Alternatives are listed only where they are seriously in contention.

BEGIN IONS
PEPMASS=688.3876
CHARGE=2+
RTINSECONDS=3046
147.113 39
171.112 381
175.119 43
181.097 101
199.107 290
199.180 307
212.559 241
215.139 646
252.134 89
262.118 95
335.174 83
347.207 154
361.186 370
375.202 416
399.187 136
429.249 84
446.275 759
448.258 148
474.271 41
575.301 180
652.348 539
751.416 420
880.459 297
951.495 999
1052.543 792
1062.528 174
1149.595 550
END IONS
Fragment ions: y9 951.50, y10 1052.54, y11 1149.60, y6 652.35, y7 751.42, int. GFLG 375.20, int. LG 171.11, a2 199.18, y8 880.46, int. PT 199.11, y11++ 575.30, y4 448.26, int. PTAE 399.19, int. PT-H2O 181.10, y3 335.17, y1 147.11
Best candidate: LLPTAEVGFLGMK (high, 99%)
Modified residues: none | Chemical formula: C64H106N14O17S | Calculated monoisotopic mass: 1374.7581 Da | Share of listed intensity explained: 68% | Bond coverage: 9 of 12 | Precursor neutral mass: 1374.761 Da | Residues the ladder does not order: G8-F9, G11-M12

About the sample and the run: Proteins were digested with trypsin. Acquisition was done on Q Exactive HF.